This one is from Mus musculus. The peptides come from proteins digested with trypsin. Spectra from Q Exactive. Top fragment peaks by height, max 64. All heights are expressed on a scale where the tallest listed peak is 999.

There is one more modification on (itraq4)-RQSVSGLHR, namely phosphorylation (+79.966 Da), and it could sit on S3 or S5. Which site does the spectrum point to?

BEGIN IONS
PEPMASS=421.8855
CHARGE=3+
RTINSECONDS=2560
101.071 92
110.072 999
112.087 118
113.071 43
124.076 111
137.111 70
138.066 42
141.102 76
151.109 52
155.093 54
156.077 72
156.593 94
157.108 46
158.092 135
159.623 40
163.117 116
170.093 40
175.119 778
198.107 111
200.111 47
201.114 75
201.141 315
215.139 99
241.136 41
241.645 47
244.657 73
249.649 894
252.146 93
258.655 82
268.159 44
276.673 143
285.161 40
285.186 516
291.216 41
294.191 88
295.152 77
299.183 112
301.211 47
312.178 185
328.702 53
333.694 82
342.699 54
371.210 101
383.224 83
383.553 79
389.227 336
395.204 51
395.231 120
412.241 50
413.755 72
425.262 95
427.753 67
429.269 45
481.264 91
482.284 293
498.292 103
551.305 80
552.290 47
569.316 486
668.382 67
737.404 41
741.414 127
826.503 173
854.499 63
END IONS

Modification site S3, peptide (itraq4)-RQS(ph)VSGLHR. Modification at S3 explains y5++ at 285.161, y5 at 569.316 and y6 at 668.382; modification at S5 does not.

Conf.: very high
Annotated peaks: immonium Q at 101.071 | immonium H at 110.072 | immonium R-NH3 at 112.087 | b1++ at 151.109 | y2++ at 156.593 | y1-H2O at 157.108 | y1-NH3 at 158.092 | y1 at 175.119 | b2++ at 215.139 | y4++ at 241.645 | b3-H3PO4++ at 249.649 | y5++ at 285.161 | y2-NH3 at 295.152 | b4-H3PO4++ at 299.183 | b1 at 301.211 | y2 at 312.178 | b5-H3PO4++ at 342.699 | b6-H3PO4++ at 371.210 | parent-H3PO4+++ at 389.227 | int. SGLH at 395.204 | b2-NH3 at 412.241 | y3 at 425.262 | b7-H3PO4++ at 427.753 | b2 at 429.269 | y4 at 482.284 | b3-H3PO4 at 498.292 | y5-H2O at 551.305 | y5-NH3 at 552.290 | y5 at 569.316 | y6 at 668.382 | y7-H3PO4 at 737.404 | b6-H3PO4 at 741.414 | b7-H3PO4 at 854.499